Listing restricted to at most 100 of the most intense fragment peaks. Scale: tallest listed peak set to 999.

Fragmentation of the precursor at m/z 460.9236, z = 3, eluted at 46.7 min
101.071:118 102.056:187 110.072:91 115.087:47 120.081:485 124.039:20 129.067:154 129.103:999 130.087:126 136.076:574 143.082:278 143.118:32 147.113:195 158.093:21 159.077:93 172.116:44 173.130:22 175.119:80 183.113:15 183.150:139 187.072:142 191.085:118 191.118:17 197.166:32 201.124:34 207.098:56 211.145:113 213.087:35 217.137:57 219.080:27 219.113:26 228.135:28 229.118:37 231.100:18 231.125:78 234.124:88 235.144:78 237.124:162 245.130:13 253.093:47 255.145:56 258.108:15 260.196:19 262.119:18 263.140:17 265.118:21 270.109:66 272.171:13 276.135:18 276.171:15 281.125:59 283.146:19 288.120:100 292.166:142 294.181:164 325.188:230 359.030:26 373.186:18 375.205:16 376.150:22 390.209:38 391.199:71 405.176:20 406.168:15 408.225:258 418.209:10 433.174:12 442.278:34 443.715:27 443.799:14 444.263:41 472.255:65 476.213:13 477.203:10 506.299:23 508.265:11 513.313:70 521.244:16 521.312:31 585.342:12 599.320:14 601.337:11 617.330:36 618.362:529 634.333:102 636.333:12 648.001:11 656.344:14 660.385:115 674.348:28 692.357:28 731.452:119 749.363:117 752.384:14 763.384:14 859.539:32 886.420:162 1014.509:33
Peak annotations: {"a2": 101.071, "immonium E": 102.056, "immonium F": 120.081, "b2": 129.067, "y1-H2O": 129.103, "y1-NH3": 130.087, "immonium Y": 136.076, "y1": 147.113, "b3": 258.108, "int GET-H2O": 270.109, "y2-H2O": 276.171, "int GET": 288.120, "y2": 294.181, "int PIN": 325.188, "int INF": 375.205, "y3-NH3": 391.199, "y3": 408.225, "int PINF": 472.255, "int TYKL": 506.299, "y4": 521.312, "y5-NH3": 601.337, "y5": 618.362, "y6": 731.452, "b7": 763.384, "y7": 859.539}
Peptide call: AGETYKLPINFK, firm
PTMs: none
Formula: C65H101N15O18
Mass error: +2.9 ppm
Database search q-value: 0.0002
Protein match: Uncharacterized protein (HMPREF9195_00579, A0AA87NTL1)
Measured neutral mass: 1379.749 Da
Order not shown by the fragments: A1-G2, T4-Y5

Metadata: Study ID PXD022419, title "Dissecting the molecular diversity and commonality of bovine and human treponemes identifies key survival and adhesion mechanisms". Experimental condition: material: cell pellet. Enzymatic digestion was performed using trypsin. MS/MS acquired on Q Exactive.